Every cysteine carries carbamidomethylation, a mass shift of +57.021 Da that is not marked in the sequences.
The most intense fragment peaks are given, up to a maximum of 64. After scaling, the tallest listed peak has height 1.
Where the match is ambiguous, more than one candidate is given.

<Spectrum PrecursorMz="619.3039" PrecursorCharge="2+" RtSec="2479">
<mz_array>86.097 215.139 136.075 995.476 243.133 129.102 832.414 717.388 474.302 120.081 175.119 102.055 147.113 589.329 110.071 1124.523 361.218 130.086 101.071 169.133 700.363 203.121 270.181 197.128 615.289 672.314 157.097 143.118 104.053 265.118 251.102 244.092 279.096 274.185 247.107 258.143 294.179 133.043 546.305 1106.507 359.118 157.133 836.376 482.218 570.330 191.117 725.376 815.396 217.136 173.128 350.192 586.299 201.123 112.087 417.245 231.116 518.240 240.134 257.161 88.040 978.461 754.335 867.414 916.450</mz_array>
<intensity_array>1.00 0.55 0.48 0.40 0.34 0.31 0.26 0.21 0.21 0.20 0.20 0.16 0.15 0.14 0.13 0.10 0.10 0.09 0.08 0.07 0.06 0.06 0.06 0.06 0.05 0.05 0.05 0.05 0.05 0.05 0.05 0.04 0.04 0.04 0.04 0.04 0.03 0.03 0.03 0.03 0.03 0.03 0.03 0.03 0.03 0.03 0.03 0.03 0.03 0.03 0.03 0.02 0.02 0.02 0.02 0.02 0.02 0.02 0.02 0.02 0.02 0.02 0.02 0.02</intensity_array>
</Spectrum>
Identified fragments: 86.097: immonium L/I, 215.139: a2, 136.075: immonium Y, 995.476: y8, 243.133: b2, 832.414: y7, 717.388: y6, 474.302: y4, 175.119: y1, 102.055: immonium E, 589.329: y5, 1124.523: y9, 361.218: y3, 101.071: immonium Q, 700.363: y6-NH3, 251.102: internal YN[Deamidated]-CO, 244.092: internal N[Deamidated]Q, 279.096: internal YN[Deamidated], 274.185: y2, 1106.507: y9-H2O, 359.118: internal N[Deamidated]QD, 173.128: internal LS-CO, 350.192: y6-H2O++, 201.123: internal LS, 112.087: immonium R-NH3, 257.161: y2-NH3, 88.040: immonium D
Potential peptides:
1. LEYN[Deamidated]QDLSVR	confident, 98%
Modified residues: deamidation on N4
Chemical formula: C53H84N14O20
Theoretical neutral mass: 1236.5986 Da
Mass error: -4.3 ppm
Explained intensity: 70%
Backbone bonds with an ion: 9 of 9
Protein: Sorting nexin-6 (SNX6, Q9UNH7)
Neutral mass: 1236.593 Da
Order not shown by the fragments: none

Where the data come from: The sample comes from Homo sapiens. Conditions of this sample: clinical group: rheumatoid arthritis; material: CD8+ T cells; treatment: tocilizumab; time: 4 months; method: LC-MS/MS Q Exactive. Peptides were fragmented with HCD.